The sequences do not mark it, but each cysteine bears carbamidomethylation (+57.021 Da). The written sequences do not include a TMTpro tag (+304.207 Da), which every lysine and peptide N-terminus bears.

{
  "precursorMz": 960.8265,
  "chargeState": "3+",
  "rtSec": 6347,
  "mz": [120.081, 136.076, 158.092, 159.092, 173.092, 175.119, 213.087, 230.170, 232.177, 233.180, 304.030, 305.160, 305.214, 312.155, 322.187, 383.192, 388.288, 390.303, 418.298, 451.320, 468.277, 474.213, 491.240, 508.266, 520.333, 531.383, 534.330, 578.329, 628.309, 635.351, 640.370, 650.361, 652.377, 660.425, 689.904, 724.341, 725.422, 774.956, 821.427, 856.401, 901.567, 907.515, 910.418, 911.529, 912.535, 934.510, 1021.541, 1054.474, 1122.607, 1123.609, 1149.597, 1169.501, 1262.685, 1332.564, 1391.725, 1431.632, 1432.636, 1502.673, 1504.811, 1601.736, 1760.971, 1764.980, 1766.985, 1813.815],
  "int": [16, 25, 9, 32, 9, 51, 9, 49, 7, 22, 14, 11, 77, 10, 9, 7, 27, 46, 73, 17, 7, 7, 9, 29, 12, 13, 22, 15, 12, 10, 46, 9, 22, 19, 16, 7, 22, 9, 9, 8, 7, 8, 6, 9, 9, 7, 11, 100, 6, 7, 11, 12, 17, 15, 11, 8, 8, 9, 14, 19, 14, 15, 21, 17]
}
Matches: {"LCGKPDVAVYDGSWSEWFR": "very high"}
PTMs: only the fixed ones; Theoretical neutral mass: 2879.4562 Da; Matched intensity: 64%; Bonds covered: 15 of 18; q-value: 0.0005; Species: Rattus norvegicus; Cleavage: one end was not made by the enzyme; Stretches of unproven order: P5-D6, G12-S13, S15-E16
Fragment ions:
m/z 120.081: imm(F)
m/z 136.076: imm(Y)
m/z 158.092: y(1)-NH3
m/z 159.092: imm(W)
m/z 175.119: y(1)
m/z 213.087: PD internal
m/z 305.160: y(2)-NH3
m/z 305.214: tag ion
m/z 312.155: PDV internal
m/z 322.187: y(2)
m/z 383.192: PDVA internal
m/z 390.303: a(1)
m/z 418.298: b(1)
m/z 491.240: y(3)-NH3
m/z 508.266: y(3)
m/z 534.330: b(4) 2+
m/z 578.329: b(2)
m/z 635.351: b(3)
m/z 640.370: b(6) 2+
m/z 650.361: CGK internal
m/z 689.904: b(7) 2+
m/z 724.341: y(5)
m/z 725.422: b(8) 2+
m/z 774.956: b(9) 2+
m/z 910.418: y(6)
m/z 1054.474: y(8)
m/z 1169.501: y(9)
m/z 1332.564: y(10)
m/z 1431.632: y(11)
m/z 1432.636: y(11) iso1
m/z 1502.673: y(12)
m/z 1601.736: y(13)
m/z 1813.815: y(15)

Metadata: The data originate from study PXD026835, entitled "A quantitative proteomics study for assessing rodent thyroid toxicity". Organism: Rattus norvegicus. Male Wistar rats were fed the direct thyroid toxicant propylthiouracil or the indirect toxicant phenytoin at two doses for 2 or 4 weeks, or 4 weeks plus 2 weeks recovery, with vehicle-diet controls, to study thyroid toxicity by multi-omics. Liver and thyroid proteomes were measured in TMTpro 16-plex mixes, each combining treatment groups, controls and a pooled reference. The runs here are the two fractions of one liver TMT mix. Recorded for this sample: strain: Wistar (RjHan:WI), male; material: liver; fraction: 1. Protease used: trypsin. Instrument = Q Exactive HF; fragmentation = HCD.